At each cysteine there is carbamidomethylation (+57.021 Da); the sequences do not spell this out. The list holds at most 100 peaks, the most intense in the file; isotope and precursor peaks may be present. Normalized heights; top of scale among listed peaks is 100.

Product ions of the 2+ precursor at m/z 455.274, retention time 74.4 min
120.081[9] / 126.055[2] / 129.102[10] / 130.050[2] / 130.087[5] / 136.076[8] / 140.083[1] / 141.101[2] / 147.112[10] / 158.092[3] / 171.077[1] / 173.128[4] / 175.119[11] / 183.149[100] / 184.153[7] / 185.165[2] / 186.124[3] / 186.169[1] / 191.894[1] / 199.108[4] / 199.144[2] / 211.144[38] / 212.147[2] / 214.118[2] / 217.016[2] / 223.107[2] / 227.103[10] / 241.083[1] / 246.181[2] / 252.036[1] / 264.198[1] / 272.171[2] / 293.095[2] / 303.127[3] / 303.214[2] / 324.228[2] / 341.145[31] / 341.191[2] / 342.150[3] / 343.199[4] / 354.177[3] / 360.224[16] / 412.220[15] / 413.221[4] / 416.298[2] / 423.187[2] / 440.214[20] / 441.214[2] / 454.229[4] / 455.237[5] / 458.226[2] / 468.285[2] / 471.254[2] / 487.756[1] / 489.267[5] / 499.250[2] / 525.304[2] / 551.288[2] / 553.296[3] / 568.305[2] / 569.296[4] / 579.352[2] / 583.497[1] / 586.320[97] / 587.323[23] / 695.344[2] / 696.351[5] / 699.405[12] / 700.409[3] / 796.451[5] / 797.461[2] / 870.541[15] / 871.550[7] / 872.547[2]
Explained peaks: y1 +K = 147.112 | y2 +V = 246.181 | y3 +N = 360.224 | y4 +E = 489.267 | y5 +P = 586.320 | y6 +I = 699.405 | y7 +P = 796.451 | b2 +LP = 211.144 | b3 +I = 324.228 | y1-18 = 129.102 | y1-17 = 130.087 | y3-17 = 343.199 | y4-18 = 471.254 | y5-18 = 568.305 | y5-17 = 569.296 | a2 = 183.149 | NV-28 internal = 186.124 | PE-28 internal = 199.108 | NV internal = 214.118 | PE internal = 227.103 | PEN internal = 341.145 | PENV internal = 440.214 | IPEN internal = 454.229 | a2 isotope = 184.153 | b2 isotope = 212.147 | PEN internal isotope = 342.150 | PENV internal isotope = 441.214 | y5 isotope = 587.323 | y6 isotope = 700.409 | y7 isotope = 797.461
What it could be:
  LPIPENVK, 99%
Modifications: none | Formula: C42H72N10O12 | Theoretical neutral mass: 908.5331 Da | From protein: 60S ribosomal protein L9, putative (AFUA_1G09100, Q4WTJ3) | Residues: 10-17 | Organism: Aspergillus fumigatus | Order taken from the database: none

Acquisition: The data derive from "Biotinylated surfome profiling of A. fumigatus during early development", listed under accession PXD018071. Material from Aspergillus fumigatus CEA10 was analysed. Sample conditions: strain: CEA10; extract: SDS buffer extract. Enzyme: trypsin. Analysis was carried out on Q Exactive HF.